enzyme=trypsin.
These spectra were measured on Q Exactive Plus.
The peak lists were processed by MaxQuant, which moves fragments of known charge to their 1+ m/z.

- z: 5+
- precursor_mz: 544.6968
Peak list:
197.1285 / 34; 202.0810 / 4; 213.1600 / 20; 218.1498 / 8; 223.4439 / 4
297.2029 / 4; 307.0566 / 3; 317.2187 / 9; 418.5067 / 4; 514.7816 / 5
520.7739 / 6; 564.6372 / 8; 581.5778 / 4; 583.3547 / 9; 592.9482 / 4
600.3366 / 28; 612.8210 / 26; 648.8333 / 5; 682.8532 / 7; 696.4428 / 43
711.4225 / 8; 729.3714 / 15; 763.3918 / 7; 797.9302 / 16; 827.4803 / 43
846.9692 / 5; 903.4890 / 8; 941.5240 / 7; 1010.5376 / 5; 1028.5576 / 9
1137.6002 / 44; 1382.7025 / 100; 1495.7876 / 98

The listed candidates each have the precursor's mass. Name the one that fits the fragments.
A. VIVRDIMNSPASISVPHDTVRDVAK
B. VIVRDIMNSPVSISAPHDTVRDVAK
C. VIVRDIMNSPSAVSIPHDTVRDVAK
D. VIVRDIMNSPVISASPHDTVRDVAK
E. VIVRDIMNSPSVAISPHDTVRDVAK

Option D.

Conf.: 99%
Fragment matches: [(197.1285, "internal-PV"), (202.0810, "internal-NS"), (213.1600, "b(2)"), (218.1498, "y(2)"), (317.2187, "y(3)"), (514.7816, "b(9)++"), (520.7739, "y(9)++"), (564.6372, "y(16)+++"), (583.3547, "b(5)"), (612.8210, "y(11)++"), (682.8532, "y(13)-H2O++"), (696.4428, "b(6)"), (797.9302, "y(15)++"), (827.4803, "b(7)"), (903.4890, "y(8)"), (941.5240, "b(8)"), (1010.5376, "b(9)-H2O"), (1028.5576, "b(9)"), (1137.6002, "y(10)"), (1382.7025, "y(13)"), (1495.7876, "y(14)")]